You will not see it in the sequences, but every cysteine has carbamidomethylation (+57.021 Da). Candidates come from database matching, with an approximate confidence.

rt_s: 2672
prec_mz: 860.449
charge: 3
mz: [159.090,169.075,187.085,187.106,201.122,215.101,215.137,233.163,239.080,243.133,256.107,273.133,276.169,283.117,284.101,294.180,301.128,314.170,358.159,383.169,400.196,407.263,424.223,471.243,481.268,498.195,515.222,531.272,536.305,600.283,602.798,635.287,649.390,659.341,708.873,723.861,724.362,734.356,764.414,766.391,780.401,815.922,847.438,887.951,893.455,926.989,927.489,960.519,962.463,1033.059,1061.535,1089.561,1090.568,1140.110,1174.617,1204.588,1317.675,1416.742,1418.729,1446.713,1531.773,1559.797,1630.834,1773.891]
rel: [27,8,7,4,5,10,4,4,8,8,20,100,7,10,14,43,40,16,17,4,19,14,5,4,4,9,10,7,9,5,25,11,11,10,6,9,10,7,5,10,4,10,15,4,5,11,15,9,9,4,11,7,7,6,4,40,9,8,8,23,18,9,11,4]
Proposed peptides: {"NWVDVIPHREDVLLEDIEIFK": "99%"}
Modifications: none; Monoisotopic mass: 2578.3431 Da; Share of listed intensity explained: 57%; Bond coverage: 10 of 20; From protein: Proline-specific endopeptidase (Fjoh_2556, A5FGU1); Taxon: Flavobacterium johnsoniae; Residues the ladder does not order: N1-W2, V5-I6, P7-L14, F20-K21
Ions assigned:
| m/z | ion |
|---|---|
| 294.180 | y2 +FK |
| 407.263 | y3 +I |
| 536.305 | y4 +E |
| 649.390 | y5 +I |
| 764.414 | y6 +D |
| 893.455 | y7 +E |
| 926.989 | y15^2+ |
| 1033.059 | y17^2+ +VI |
| 1090.568 | y18^2+ +D |
| 1140.110 | y19^2+ +V |
| 301.128 | b2 +NW |
| 400.196 | b3 +V |
| 515.222 | b4 +D |
| 276.169 | y2-18 |
| 283.117 | b2-18 |
| 284.101 | b2-17 |
| 383.169 | b3-17 |
| 498.195 | b4-17 |
| 273.133 | a2 |
| 187.106 | int VD-28 |
| 215.101 | int VD |
| 215.137 | int LE-28 |
| 243.133 | int LE |
| 314.170 | int VDV |
| 358.159 | int LED |
| 471.243 | int LLED |
| 635.287 | int PHRED |
| 734.356 | int PHREDV |
| 159.090 | imm. W |
| 927.489 | y15^2+ isotope |

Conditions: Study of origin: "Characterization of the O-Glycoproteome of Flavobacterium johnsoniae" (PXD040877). The material is from Flavobacterium johnsoniae UW101. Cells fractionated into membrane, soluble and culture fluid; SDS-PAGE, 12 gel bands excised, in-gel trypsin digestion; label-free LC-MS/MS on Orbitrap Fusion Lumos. Recorded for this sample: strain: UW101; material: soluble fraction; extract: SDS-PAGE gel bands, trypsin digest. Protease: trypsin. Mass spectrometer used: Orbitrap Fusion Lumos.